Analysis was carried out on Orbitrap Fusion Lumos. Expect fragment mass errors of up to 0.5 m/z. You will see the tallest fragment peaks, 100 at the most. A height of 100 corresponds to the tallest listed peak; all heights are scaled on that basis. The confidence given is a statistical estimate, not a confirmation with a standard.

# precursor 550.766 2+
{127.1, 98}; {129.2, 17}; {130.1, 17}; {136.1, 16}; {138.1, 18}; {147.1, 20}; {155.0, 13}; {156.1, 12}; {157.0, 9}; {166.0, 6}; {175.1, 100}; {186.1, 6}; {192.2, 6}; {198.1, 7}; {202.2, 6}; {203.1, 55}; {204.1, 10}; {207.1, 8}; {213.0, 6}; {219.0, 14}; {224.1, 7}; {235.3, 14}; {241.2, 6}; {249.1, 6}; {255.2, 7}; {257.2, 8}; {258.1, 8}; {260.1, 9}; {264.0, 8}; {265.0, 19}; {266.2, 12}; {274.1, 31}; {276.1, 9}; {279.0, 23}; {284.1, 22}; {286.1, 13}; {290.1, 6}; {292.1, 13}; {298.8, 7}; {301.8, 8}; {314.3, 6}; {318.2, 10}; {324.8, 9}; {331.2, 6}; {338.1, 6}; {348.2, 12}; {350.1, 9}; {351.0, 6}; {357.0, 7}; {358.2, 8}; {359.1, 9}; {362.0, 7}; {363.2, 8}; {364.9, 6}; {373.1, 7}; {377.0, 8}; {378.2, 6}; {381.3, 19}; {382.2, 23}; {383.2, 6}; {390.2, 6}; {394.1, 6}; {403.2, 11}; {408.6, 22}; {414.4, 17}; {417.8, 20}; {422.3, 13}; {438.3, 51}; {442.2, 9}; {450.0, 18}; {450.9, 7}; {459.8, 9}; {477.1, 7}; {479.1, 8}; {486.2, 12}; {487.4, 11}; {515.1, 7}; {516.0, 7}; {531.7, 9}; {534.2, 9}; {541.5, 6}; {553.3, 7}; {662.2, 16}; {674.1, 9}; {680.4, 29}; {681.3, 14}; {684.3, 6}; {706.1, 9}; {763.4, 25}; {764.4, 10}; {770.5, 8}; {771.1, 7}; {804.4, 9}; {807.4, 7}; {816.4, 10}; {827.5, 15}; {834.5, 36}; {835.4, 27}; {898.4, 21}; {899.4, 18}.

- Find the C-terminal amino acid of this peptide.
  Lysine, K.

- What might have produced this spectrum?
  AMAM[Oxidation]ELGPHK
P(correct): 99%
Not ruled out: nothing close

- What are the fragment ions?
  y1 at 147.1 | a2 at 175.1 | b2 at 203.1 | b3 at 274.1 | y2 at 284.1 | y3-H2O at 363.2 | y3 at 381.3 | b4-H2O at 403.2 | y7^2 at 414.4 | y4 at 438.3 | y8^2 at 450.0 | y6 at 680.4 | y6 M+1 at 681.3 | y7 at 827.5 | y8 at 898.4

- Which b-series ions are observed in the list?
  b2 and b3.

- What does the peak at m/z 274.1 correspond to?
  The peak at m/z 274.1 is assigned to b3, which represents the first 3 residues (AMA), charge 1+.